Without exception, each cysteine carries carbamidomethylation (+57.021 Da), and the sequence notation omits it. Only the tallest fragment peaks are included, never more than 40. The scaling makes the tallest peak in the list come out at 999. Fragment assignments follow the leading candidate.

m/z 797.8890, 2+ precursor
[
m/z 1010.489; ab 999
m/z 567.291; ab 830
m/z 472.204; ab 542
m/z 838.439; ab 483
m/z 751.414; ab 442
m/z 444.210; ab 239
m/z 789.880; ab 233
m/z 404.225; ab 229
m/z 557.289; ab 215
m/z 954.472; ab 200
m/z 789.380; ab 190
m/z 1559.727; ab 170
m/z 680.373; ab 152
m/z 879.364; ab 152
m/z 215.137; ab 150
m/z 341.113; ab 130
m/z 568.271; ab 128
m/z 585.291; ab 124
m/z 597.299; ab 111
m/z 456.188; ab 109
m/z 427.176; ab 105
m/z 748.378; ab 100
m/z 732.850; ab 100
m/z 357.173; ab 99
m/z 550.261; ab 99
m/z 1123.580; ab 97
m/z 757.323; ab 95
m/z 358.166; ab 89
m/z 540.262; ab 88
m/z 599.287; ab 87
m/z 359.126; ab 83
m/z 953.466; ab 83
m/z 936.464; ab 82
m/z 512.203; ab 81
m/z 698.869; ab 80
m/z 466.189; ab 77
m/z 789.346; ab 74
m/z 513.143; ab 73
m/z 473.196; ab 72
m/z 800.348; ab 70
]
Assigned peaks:
* 215.14 = a2+
* 358.17 = b3+
* 404.23 = y4+
* 444.21 = a4+
* 472.20 = b4+
* 550.26 = y5-NH3+
* 567.29 = y5+
* 568.27 = b5-NH3+
* 585.29 = b5+
* 680.37 = y6+
* 751.41 = y7+
* 757.32 = b7+
* 789.38 = precursor-NH3++
* 789.88 = precursor-NH3++ iso1
* 838.44 = y8+
* 953.47 = y9+
* 1010.49 = y10+
* 1123.58 = y11+
Candidate peptides:
1. IEDNLGDSAIYAGTR - 99%
Molecular formula: C67H107N19O26
Error: -0.0 ppm
Share of listed intensity explained: 69%
Backbone bonds with an ion: 9 of 14
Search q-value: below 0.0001
Taxon: Schizosaccharomyces pombe
Residues the ladder does not order: I1-D3, A12-R15

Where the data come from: The sample was sourced from Schizosaccharomyces pombe 927. Enzyme used for proteolysis: trypsin. For these measurements the instrument was timsTOF Pro.